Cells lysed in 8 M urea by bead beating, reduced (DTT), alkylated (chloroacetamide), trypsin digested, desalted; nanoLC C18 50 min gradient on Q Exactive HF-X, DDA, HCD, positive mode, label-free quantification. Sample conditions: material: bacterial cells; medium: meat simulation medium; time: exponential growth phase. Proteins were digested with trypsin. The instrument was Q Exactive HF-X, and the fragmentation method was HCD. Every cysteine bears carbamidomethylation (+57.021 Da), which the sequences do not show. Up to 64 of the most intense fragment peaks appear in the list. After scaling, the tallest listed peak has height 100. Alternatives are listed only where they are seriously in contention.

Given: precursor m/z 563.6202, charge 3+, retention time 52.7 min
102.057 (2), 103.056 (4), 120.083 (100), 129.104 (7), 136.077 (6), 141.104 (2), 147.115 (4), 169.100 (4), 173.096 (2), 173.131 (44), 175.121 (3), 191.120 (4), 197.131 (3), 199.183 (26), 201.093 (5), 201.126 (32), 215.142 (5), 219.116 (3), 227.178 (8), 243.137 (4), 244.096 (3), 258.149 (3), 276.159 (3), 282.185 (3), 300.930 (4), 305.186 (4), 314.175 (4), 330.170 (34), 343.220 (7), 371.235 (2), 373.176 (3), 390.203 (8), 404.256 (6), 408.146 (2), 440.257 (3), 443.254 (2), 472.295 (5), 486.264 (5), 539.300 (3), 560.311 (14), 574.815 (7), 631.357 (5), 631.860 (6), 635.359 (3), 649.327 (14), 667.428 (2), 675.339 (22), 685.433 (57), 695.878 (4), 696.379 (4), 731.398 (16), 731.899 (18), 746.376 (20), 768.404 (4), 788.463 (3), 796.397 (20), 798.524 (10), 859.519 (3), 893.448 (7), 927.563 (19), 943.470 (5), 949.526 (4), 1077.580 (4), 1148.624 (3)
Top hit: KLEDYFFADGLNEK
P(correct): 0.99
Formula: C78H113N17O25
Calculated monoisotopic mass: 1687.8094 Da
Share of listed intensity explained: 39%
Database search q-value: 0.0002
Protein match: Choloylglycine hydrolase family protein (RAK27_17955, A0AAW9K8N1)
Order not fixed by the main ion series: K1-E3, G10-L11
Identified fragments:
102.057 2 imm. E
103.056 4 unassigned
120.083 100 imm. F
129.104 7 y1-H2O+
136.077 6 imm. Y
141.104 2 unassigned
147.115 4 y1+
169.100 4 unassigned
173.096 2 unassigned
173.131 44 unassigned
175.121 3 unassigned
191.120 4 unassigned
197.131 3 unassigned
199.183 26 unassigned
201.093 5 unassigned
201.126 32 unassigned
215.142 5 unassigned
219.116 3 unassigned
227.178 8 unassigned
243.137 4 unassigned
244.096 3 internal ADG
258.149 3 y2-H2O+
276.159 3 y2+
282.185 3 unassigned
300.930 4 unassigned
305.186 4 unassigned
314.175 4 unassigned
330.170 34 unassigned
343.220 7 unassigned
371.235 2 b3+
373.176 3 y3-NH3+
390.203 8 y3+
404.256 6 unassigned
408.146 2 internal EDY
440.257 3 unassigned
443.254 2 unassigned
472.295 5 unassigned
486.264 5 b4+
539.300 3 unassigned
560.311 14 y5+
574.815 7 unassigned
631.357 5 unassigned
631.860 6 unassigned
635.359 3 unassigned
649.327 14 b5+
667.428 2 unassigned
675.339 22 y6+
685.433 57 unassigned
695.878 4 unassigned
696.379 4 unassigned
731.398 16 unassigned
731.899 18 unassigned
746.376 20 y7+
768.404 4 a6+
788.463 3 unassigned
796.397 20 b6+
798.524 10 unassigned
859.519 3 unassigned
893.448 7 y8+
927.563 19 unassigned
943.470 5 b7+
949.526 4 unassigned
1077.580 4 unassigned
1148.624 3 unassigned
Likely co-fragmented peptide: SLEIPAIVGTK/2 at m/z 564.35, with b2+ 201.126, y3+ 305.186, b3+ 330.170, y4+ 404.256, b4+ 443.254, y7+ 685.433, y8+ 798.524, y9+ 927.563